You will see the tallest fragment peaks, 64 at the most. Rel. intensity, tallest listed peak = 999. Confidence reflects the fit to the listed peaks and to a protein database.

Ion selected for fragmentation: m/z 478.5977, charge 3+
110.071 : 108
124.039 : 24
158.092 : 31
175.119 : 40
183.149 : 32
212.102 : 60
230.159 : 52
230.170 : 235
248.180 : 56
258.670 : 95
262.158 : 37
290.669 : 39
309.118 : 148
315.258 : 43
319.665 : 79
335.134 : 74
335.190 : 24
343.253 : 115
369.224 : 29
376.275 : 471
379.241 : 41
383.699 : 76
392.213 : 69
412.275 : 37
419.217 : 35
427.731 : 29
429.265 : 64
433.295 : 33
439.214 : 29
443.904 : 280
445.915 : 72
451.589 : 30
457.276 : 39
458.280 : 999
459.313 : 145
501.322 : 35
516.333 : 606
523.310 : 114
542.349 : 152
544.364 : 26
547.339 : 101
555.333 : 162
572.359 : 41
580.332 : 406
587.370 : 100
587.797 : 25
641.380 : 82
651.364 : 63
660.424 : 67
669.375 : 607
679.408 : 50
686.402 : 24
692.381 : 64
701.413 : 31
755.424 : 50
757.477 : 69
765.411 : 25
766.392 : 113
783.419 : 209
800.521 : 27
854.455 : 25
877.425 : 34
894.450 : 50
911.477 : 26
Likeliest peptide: (tmt)-LDPNNAGM(ox)K(tmt)
P(correct): 0.99
PTMs: a TMT 6/10/11-plex tag on the N-terminus, oxidation on M8 and a TMT 6/10/11-plex tag on K9; Theoretical neutral mass: 1432.7750 Da; Explained intensity: 69%; Backbone bonds with an ion: 8 of 8; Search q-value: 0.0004; Source protein: Putative heat shock protein (CTHT_0055270, G0SBY8); Location: 101-109; Species: Chaetomium thermophilum
Peak annotations: 458.28 (b2) | 669.38 (b4) | 516.33 (y3-64) | 376.28 (y1) | 580.33 (y3) | 230.17 (intact tag) | 783.42 (b5) | 555.33 (b3) | 459.31 (y2-64) | 343.25 (b1) | 523.31 (y2) | 766.39 (b5-17) | 587.37 (y4-64) | 258.67 (y3-64^2) | 641.38 (a4) | 651.36 (y4) | 212.10 (int. PN) | 230.16 (y2-64^2) | 894.45 (b7-17) | 755.42 (a5) | 315.26 (a1) | 290.67 (y3^2) | 262.16 (y2^2) | 701.41 (y5-64) | 911.48 (b7) | 854.46 (b6) | 765.41 (y5)

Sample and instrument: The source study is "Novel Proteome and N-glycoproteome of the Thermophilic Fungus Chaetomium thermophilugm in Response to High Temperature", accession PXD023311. The sample originates from Thermochaetoides thermophila. Recorded for this sample: strain: CGMCC 3.17990; material: mycelium; medium: CCM medium; time: 3 days growth; temperature: 30, 50 and 55 °C mixed in one TMT set; fraction: 2. Enzyme used for proteolysis: trypsin. The instrument was Q Exactive Plus, and the fragmentation method was HCD.